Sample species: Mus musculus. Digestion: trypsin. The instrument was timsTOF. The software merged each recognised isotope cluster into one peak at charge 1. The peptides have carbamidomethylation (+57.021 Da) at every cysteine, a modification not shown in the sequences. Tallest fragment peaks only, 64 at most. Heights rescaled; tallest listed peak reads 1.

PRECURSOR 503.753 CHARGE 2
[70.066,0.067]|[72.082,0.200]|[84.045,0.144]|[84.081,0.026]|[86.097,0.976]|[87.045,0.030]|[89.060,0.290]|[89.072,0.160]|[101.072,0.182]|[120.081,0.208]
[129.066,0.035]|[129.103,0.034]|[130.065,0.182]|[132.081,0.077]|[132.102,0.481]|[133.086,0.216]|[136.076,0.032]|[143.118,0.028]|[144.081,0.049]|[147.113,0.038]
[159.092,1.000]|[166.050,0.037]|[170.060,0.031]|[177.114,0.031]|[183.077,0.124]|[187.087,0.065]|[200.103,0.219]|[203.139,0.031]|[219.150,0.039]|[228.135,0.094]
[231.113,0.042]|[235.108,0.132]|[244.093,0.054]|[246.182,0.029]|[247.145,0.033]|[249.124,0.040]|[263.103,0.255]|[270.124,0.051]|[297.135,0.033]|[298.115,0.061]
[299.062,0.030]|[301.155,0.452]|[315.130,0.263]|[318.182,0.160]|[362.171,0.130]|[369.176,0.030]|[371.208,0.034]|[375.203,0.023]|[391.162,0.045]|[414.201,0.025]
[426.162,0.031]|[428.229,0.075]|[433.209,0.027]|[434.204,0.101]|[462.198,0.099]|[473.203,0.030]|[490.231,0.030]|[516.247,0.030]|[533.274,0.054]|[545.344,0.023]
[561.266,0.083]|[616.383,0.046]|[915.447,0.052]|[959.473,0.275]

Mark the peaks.
132.102 → y1 +L
318.182 → y2 +W
200.103 → b2 +AQ
315.130 → b3 +D
462.198 → b4 +F
561.266 → b5 +V
428.229 → y3-H2O
183.077 → b2-NH3
434.204 → a4
533.274 → a5
219.150 → FV-CO internal
228.135 → VQ internal
235.108 → DF-CO internal
244.093 → QD internal
247.145 → FV internal
263.103 → DF internal
362.171 → DFV internal
375.203 → FVQ internal
391.162 → QDF internal
490.231 → QDFV internal
72.082 → V immonium
84.045 → Q-NH3 immonium
86.097 → L/I immonium
101.072 → Q immonium
120.081 → F immonium
159.092 → W immonium

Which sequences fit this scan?
1) AQDFVQWL: almost certain, 99%

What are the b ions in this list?
b2, b3, b4 and b5.

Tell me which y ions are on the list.
y1 and y2.